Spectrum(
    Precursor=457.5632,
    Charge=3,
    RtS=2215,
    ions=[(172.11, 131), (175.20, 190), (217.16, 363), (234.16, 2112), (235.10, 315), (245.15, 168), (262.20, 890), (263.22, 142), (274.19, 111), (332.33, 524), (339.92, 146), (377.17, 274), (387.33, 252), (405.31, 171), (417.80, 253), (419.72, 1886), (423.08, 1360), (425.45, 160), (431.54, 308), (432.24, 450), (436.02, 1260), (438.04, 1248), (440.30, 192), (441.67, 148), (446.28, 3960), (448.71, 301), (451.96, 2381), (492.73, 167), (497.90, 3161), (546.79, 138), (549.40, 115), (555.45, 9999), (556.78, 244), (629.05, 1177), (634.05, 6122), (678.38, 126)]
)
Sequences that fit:
  NFDC(+57.02)RPGHIVR (high)
Chemical formula: C58H91N21O16S
Calculated monoisotopic mass: 1369.6673 Da
Error: +0.3 ppm
Intensity explained: 56%
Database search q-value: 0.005
Species: Paratrimastix pyriformis
Observed mass: 1369.668 Da
Stretches of unproven order: R5-H8, I9-R11
Identified fragments:
mz,ion
234.16,a2
262.20,b2
332.33,y8 3+
377.17,b3
387.33,y3
417.80,y7 2+
419.72,y10 3+
451.96,p-H2O 3+
497.90,y8 2+
555.45,y9 2+
629.05,y10 2+

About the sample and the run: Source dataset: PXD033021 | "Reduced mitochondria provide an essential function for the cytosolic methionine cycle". organism=Paratrimastix pyriformis. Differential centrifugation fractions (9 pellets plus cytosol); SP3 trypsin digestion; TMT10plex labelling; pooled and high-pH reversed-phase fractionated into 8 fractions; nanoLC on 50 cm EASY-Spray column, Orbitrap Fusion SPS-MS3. The sample: material: cells; tmt channels: differential centrifugation subcellular fractions (LOPIT). Peptides were generated by digestion with trypsin. Acquisition: CID on Orbitrap Fusion. The fragment scans are low resolution (about ±0.5 m/z).